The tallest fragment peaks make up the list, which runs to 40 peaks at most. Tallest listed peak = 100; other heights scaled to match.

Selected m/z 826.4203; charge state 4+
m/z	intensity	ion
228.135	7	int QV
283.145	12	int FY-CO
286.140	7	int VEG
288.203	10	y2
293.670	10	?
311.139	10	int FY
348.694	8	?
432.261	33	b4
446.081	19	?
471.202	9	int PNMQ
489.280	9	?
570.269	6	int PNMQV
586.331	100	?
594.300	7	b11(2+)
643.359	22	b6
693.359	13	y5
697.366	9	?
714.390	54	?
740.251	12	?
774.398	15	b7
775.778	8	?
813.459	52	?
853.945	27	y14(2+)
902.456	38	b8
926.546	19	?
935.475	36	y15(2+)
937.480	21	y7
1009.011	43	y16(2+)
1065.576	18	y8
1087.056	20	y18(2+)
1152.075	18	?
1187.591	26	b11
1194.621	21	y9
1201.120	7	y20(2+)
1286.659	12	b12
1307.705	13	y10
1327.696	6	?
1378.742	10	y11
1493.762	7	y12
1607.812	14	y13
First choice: KGFVPNMQVEGVFYVNDALEKLMFEELR
Posterior probability: 0.99
Runners-up: none
Modified residues: none | Elemental formula: C151H232N36O43S2 | Precursor error: +0.2 ppm | Bond coverage: 18 of 27 | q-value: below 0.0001 | Precursor neutral mass: 3301.652 Da | Residues whose order the peaks leave open: K1-V4, P5-N6, V9-E10, L22-M23, F24-E26, L27-R28

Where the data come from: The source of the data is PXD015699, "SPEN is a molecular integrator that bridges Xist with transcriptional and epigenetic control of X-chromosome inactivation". The sample is from Mus musculus. The study asks how the Xist-binding protein SPEN mediates gene silencing during X-chromosome loss of activity in mouse embryos and embryonic stem cells. Proteomics after GFP-trap pull-down from nuclear extracts was used to identify protein partners of SPEN's SPOC domain. The proteins were cleaved with trypsin. Spectra were acquired by HCD fragmentation; the instrument was Q Exactive HF-X.